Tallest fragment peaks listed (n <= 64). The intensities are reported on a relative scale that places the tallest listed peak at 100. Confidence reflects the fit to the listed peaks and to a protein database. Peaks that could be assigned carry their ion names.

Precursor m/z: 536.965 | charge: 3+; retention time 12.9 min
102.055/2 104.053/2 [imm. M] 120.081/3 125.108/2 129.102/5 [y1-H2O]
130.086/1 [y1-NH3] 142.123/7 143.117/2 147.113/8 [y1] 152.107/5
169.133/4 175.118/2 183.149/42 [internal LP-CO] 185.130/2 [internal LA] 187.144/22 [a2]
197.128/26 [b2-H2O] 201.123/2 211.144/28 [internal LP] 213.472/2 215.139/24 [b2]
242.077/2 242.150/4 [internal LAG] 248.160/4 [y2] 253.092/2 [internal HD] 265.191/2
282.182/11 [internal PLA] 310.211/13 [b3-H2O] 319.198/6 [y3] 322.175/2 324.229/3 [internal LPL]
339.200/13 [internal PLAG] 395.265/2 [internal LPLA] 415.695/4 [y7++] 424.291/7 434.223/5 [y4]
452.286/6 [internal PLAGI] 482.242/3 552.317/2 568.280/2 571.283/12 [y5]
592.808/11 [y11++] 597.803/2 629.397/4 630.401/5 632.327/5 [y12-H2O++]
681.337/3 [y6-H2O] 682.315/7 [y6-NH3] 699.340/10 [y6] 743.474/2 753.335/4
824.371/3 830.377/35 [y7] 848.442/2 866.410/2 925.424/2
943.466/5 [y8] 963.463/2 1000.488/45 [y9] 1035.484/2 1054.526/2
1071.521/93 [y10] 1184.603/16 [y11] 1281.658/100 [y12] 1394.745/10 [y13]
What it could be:
#1 LTLPLAGIMQHDATK (99%)
Calculated mass: 1607.8705 Da
Matched intensity: 87%
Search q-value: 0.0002
Residues the ladder does not order: L1-T2

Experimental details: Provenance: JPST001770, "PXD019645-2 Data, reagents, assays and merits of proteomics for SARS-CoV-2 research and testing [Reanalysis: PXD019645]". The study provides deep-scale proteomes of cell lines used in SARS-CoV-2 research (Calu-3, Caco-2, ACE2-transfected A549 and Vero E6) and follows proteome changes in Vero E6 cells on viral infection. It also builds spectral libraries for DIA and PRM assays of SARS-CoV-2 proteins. The protease used was trypsin. Acquisition instrument: Orbitrap Fusion Lumos.